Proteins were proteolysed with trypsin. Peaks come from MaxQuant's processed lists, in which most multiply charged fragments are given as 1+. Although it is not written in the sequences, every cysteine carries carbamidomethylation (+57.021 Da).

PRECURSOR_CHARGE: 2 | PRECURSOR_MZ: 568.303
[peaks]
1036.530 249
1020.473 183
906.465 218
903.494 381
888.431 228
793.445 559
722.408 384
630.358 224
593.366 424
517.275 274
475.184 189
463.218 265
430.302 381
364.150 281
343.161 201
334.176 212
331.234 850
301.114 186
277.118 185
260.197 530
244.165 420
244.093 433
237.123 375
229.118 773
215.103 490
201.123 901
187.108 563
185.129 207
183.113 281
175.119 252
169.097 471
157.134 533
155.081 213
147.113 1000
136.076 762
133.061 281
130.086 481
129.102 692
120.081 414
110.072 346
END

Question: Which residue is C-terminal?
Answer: K, that is, lysine.

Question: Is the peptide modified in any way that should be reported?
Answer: Modifications to report: none.

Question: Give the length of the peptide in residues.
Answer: It contains 10 residues.

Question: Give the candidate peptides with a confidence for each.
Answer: VDQAEYVALK
Probability correct: 0.99

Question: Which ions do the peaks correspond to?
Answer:
* 147.113 = y1
* 260.197 = y2
* 331.234 = y3
* 430.302 = y4
* 593.366 = y5
* 722.408 = y6
* 793.445 = y7
* 1036.530 = y9
* 215.103 = b2
* 343.161 = b3
* 129.102 = y1-18
* 130.086 = y1-17
* 903.494 = y8-18
* 187.108 = a2
* 157.134 = AL-28 internal
* 185.129 = AL internal
* 244.093 = DQ internal
* 334.176 = YVA internal
* 364.150 = AEY internal
* 463.218 = AEYV internal
* 136.076 = immonium Y

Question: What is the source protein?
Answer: Protein ultraspiracle homolog (NR2B4, K7WYJ0, Spodoptera frugiperda), residues 361 to 370; number of other genes with the same peptide: 1.

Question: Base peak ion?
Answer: The identity of the m/z 147.113 peak is y1: the last residue (K), charge 1+.